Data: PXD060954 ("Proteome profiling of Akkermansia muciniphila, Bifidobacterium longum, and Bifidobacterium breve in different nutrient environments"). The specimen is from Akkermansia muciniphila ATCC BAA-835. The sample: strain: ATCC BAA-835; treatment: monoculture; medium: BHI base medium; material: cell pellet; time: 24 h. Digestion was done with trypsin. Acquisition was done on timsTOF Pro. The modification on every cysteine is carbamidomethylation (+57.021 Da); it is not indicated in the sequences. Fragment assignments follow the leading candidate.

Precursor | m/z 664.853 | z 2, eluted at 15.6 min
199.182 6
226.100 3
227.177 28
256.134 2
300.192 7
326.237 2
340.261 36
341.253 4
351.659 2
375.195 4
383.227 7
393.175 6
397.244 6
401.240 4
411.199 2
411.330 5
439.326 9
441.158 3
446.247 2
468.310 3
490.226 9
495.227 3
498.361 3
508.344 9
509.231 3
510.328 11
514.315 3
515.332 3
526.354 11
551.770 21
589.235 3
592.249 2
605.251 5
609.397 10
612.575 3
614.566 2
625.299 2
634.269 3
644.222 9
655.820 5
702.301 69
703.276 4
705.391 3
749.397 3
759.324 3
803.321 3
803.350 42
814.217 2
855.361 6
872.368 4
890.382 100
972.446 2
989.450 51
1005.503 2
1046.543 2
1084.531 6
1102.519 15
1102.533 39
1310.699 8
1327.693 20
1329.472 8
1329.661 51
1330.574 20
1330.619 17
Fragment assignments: {"199.182": "a2", "227.177": "b2", "300.192": "internal IVS", "340.261": "b3", "351.659": "y6(2+)", "375.195": "y3", "393.175": "y7-H2O(2+)", "401.240": "internal IVST", "411.330": "a4", "439.326": "b4", "490.226": "y4", "495.227": "y9(2+)", "498.361": "a5", "508.344": "b5-H2O", "526.354": "b5", "551.770": "y10(2+)", "605.251": "y5", "609.397": "b6-H2O", "702.301": "y6", "803.350": "y7", "872.368": "y8-H2O", "890.382": "y8", "989.450": "y9", "1084.531": "y10-H2O", "1102.533": "y10"}
Interpretation: LIIVSTPDDEAR, probability 99%
Modifications: none
Share of listed intensity explained: 66%
Backbone bonds with an ion: 8 of 11
Taxon: Akkermansia muciniphila
Precursor neutral mass: 1327.691 Da
Residues whose order the peaks leave open: E10-R12